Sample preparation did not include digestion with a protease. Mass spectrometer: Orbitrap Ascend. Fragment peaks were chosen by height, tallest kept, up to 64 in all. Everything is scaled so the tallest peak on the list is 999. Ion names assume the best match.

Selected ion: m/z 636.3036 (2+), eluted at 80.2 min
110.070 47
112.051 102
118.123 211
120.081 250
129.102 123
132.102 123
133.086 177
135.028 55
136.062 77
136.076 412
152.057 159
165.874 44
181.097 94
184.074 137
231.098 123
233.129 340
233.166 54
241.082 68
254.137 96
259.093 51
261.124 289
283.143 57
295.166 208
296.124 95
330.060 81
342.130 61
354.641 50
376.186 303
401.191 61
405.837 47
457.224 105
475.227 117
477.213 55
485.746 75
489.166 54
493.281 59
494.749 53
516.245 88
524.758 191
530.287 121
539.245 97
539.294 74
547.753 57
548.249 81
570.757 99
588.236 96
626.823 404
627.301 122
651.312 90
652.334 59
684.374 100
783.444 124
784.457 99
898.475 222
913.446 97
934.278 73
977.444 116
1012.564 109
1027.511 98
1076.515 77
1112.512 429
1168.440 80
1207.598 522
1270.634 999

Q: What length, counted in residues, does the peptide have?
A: It has 10 residues.

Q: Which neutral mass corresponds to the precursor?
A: 1270.593 Da, from (m/z − 1.00728) × 2.

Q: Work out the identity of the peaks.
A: 120.081 is immonium F | 132.102 is y1 | 136.076 is immonium Y | 181.097 is b2-CH4SO | 295.166 is y2 | 342.130 is PED internal | 489.166 is b4 | 570.757 is b9²⁺ | 588.236 is b5 | 627.301 is p-H2O²⁺ | 652.334 is b6-CH4SO | 684.374 is y5 | 783.444 is y6 | 898.475 is y7 | 913.446 is b8-CH4SO | 977.444 is b8 | 1027.511 is y8 | 1076.515 is b9-CH4SO

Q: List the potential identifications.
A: M(ox)PEDVKNFYL
Match probability: 99%

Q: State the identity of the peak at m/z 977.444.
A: The signal at m/z 977.444 is annotated b8: the first 8 residues (MPEDVKNF), charge 1+.

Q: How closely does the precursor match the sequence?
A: The calculated m/z equals 636.3025; accordingly, the error equals +1.8 ppm.

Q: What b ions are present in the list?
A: b4, b5, b8 and b9.

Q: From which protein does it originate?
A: Tubulin polyglutamylase complex subunit 2 (TPGS2, Q68CL5), residues 61 to 70.